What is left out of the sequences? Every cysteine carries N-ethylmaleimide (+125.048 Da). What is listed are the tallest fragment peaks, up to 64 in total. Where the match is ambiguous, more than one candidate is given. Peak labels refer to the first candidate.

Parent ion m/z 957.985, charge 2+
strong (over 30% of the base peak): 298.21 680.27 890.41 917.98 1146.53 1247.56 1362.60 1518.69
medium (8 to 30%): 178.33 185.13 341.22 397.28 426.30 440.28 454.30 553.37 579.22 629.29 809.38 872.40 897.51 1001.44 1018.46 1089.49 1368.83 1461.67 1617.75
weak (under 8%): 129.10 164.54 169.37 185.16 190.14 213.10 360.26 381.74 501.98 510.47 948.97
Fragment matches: 579.22 y5 | 680.27 y6 +T | 890.41 y8 +PI | 1018.46 y9 +Q | 1089.49 y10 +A | 1146.53 y11 +G | 1247.56 y12 +T | 1362.60 y13 +D | 1461.67 y14 +V | 1518.69 y15 +G | 1617.75 y16 +V | 809.38 y16(2+) | 185.13 b2 +LA | 298.21 b3 +I | 397.28 b4 +V | 454.30 b5 +G | 553.37 b6 +V | 897.51 b10 | 129.10 y1-H2O | 872.40 y8-H2O | 1001.44 y9-NH3 | 426.30 a5 | 948.97 prec-H2O(2+) | 341.22 internal-AIVG
Best candidate: LAIVGVDTGAQPITSDDDK (secure)
Formula: C81H135N21O32; Calculated monoisotopic mass: 1913.9582 Da; Explained intensity: 79%; Bond coverage: 12 of 18; Measured neutral mass: 1913.955 Da; Order not shown by the fragments: L1-A2, P12-I13, S15-K19

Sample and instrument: The study's record names Yarrowia lipolytica and Rhodotorula toruloides. The sample: strain: IFO0880; material: cells; method: label-free data-dependent acquisition, Orbitrap Fusion Lumos. Digestion enzyme: trypsin. Fragmentation technique: HCD.